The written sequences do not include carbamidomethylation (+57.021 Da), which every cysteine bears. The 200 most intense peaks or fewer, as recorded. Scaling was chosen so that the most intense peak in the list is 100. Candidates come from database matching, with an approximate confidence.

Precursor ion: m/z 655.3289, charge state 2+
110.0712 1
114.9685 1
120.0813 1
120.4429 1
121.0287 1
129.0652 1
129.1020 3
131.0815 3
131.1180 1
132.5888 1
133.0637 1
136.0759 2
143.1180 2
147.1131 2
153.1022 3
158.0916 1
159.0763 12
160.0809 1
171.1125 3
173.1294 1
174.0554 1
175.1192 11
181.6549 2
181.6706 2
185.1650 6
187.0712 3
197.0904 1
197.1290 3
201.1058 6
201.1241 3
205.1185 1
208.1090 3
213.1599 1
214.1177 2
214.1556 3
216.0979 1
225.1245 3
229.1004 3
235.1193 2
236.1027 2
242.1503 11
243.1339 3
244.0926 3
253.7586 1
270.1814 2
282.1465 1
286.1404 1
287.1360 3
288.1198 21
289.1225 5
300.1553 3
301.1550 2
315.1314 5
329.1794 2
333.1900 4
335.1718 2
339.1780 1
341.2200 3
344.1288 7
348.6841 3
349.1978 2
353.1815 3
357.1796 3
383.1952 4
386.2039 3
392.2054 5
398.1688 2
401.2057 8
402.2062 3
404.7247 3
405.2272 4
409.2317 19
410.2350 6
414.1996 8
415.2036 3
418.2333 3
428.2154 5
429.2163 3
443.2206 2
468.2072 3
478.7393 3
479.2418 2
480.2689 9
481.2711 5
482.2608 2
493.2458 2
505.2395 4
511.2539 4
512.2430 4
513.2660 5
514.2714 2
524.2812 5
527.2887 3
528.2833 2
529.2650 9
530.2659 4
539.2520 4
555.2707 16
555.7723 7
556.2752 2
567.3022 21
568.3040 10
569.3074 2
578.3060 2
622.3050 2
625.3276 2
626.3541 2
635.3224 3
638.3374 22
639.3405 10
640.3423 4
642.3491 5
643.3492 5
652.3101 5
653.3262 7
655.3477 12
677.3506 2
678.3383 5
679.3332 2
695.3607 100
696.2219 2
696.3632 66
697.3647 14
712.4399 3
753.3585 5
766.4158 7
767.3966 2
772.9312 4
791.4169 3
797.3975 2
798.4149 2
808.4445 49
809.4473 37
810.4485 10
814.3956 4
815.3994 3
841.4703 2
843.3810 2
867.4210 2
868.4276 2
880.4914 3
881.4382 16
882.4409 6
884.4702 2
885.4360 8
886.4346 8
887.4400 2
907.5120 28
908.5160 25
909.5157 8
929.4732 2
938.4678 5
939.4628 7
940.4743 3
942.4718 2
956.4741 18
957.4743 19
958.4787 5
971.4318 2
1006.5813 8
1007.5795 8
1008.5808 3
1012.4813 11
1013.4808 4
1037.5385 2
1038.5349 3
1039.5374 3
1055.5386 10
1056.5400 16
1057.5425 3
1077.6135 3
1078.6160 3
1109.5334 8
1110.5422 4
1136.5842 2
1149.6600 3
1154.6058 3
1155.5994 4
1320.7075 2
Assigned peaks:
- y1, 175.1192
- y4, 524.2812
- y5, 653.3262
- y6, 766.4158
- y7, 881.4382
- y8, 1012.4813
- y9, 1109.5334
- y9^2, 555.2707
- b2, 201.1241
- y1-NH3, 158.0916
- y5-H2O, 635.3224
- a2, 173.1294
- a3, 270.1814
- immonium Y, 136.0759
- y9^2 13C, 555.7723
- y9^2 13C2, 556.2752
- y7 13C, 882.4409
- y8 13C, 1013.4808
- y9 13C, 1110.5422
Best hit: LSPMDLESVYR
Conf.: 90%
Formula: C57H92N14O19S
Theoretical neutral mass: 1308.6384 Da
Intensity explained: 11%
Bond coverage: 7 of 10
Protein match: GDP-polyphosphate phosphotransferase (ppk2, O05877)
Organism: Mycobacterium tuberculosis
Precursor neutral mass: 1308.643 Da
Another precursor seems to contribute: TGELQIGDAAVVIGASAPHR (3+, m/z 654.69): b2 159.0763, b3 288.1198, b4 401.2057, y3 409.2317, y4 480.2689, b5 529.2650, y5 567.3022, y6 638.3374, b6 642.3491, y7 695.3607, y8 808.4445, b8 814.3956, b9 885.4360, y9 907.5120, b10 956.4741, y10 1006.5813, b11 1055.5386, y11 1077.6135, b12 1154.6058, y14 1320.7075

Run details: The sample comes from Mycobacterium tuberculosis H37Rv. Digest: trypsin. Analysis was carried out on Orbitrap Eclipse.